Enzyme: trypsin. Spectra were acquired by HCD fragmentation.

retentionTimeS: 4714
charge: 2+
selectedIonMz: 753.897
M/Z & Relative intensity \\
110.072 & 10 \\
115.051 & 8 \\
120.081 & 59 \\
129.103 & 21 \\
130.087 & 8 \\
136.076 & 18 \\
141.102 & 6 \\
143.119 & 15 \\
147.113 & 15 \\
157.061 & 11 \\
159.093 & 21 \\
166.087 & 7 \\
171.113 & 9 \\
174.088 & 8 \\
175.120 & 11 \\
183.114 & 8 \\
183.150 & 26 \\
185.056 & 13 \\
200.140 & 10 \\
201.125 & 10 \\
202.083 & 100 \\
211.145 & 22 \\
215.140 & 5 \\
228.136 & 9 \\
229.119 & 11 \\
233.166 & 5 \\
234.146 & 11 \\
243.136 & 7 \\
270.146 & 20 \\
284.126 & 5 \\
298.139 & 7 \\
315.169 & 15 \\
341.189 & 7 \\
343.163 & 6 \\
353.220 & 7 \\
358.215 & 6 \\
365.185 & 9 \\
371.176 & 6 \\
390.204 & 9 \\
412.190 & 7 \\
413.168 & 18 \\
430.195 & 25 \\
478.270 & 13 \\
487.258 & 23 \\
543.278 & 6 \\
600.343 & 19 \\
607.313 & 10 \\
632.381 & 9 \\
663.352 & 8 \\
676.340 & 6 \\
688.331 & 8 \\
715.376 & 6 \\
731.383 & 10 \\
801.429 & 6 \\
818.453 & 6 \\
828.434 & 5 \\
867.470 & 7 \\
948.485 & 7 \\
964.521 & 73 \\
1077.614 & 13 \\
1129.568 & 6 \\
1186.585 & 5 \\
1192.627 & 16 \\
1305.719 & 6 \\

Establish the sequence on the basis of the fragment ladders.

The neutral mass of the precursor (m/z 753.897, 2+) is 1505.779 Da.

y series, C-terminal residue first, counted from water plus a proton (19.018):
y1 147.113: +128.095 = K
y2 234.146: +87.033 = S
y3 365.185: +131.039 = M
y4 478.270: +113.085 = L/I
y5 607.313: +129.043 = E
y7 867.470: +260.157 = a gap that may be F + L/I (this step gives no order)
y8 964.521: +97.051 = P
y9 1077.614: +113.093 = L/I
y10 1192.627: +115.013 = D
y11 1305.719: +113.092 = L/I
The last y ion falls 201.07 short of MH+, which corresponds to a gap that may be N + S (this step gives no order)

b fragments, read from the N-terminus, starting with one proton (1.007):
b2 202.083: +201.076 = a gap that may be N + S (this step gives no order)
b3 315.169: +113.086 = L/I
b4 430.195: +115.026 = D
b5 543.278: +113.083 = L/I

Together the steps give (201.076 Da)LDLP(260.157 Da)ELMSK, with each open stretch written as its mass. Read L as L or I.

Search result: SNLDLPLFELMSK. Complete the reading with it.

- SN: calculated 201.075, observed 201.076
- LF: calculated 260.152, observed 260.157
Peptide mass: 1505.780 Da (calculated).

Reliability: 99%
Labelled peaks:
202.08 → b2
964.52 → y8
120.08 → immonium F
183.15 → internal LP-CO
430.20 → b4
487.26 → internal PLFE
211.15 → internal LP
129.10 → y1-H2O
600.34 → internal PLFEL
413.17 → b4-NH3
1192.63 → y10
147.11 → y1
315.17 → b3
185.06 → b2-NH3
478.27 → y4
1077.61 → y9
234.15 → y2
229.12 → internal LD
731.38 → internal PLFELM
607.31 → y5
201.13 → internal LD-CO
200.14 → internal NL-CO
365.19 → y3
228.14 → internal NL
390.20 → internal LFE
174.09 → a2
130.09 → y1-NH3
412.19 → b4-H2O
298.14 → b3-NH3
867.47 → y7
243.14 → internal EL
1305.72 → y11
343.16 → internal NLD
358.22 → internal PLF
543.28 → b5
215.14 → internal EL-CO